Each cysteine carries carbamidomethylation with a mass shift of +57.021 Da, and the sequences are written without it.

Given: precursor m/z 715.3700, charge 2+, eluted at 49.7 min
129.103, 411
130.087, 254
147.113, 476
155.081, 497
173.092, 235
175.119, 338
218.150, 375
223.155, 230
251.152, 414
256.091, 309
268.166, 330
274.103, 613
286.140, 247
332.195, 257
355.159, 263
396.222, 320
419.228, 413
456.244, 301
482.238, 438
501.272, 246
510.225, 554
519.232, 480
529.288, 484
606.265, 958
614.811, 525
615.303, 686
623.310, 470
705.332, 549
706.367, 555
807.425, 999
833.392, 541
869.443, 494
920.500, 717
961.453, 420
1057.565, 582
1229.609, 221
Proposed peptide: GDTVHLTSSISNAK (secure)
Modifications: none; Elemental formula: C59H100N18O23; Calculated mass: 1428.7209 Da; Precursor mass error: +3.2 ppm; Explained intensity: 54%; Backbone bonds with an ion: 9 of 13; Precursor neutral mass: 1428.725 Da; Stretches of unproven order: G1-T3, S8-I10
Peak identities: 147.113 -> y1, 218.150 -> y2, 332.195 -> y3, 419.228 -> y4, 706.367 -> y7, 807.425 -> y8, 920.500 -> y9, 1057.565 -> y10, 529.288 -> y10++, 274.103 -> b3, 510.225 -> b5, 623.310 -> b6, 129.103 -> y1-H2O, 130.087 -> y1-NH3, 256.091 -> b3-H2O, 355.159 -> b4-H2O, 482.238 -> a5, 223.155 -> HL-CO internal, 251.152 -> HL internal
Looks chimeric with: AEPGLQQVSPSCR (2+, m/z 714.85): 175.119 -> y1, 519.232 -> y4, 606.265 -> y5, 705.332 -> y6, 833.392 -> y7, 961.453 -> y8

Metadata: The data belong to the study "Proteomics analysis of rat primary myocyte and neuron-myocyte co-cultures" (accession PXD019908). In terms of species, the sample is from Rattus norvegicus. Protease for the digest: trypsin. Data were collected on Q Exactive.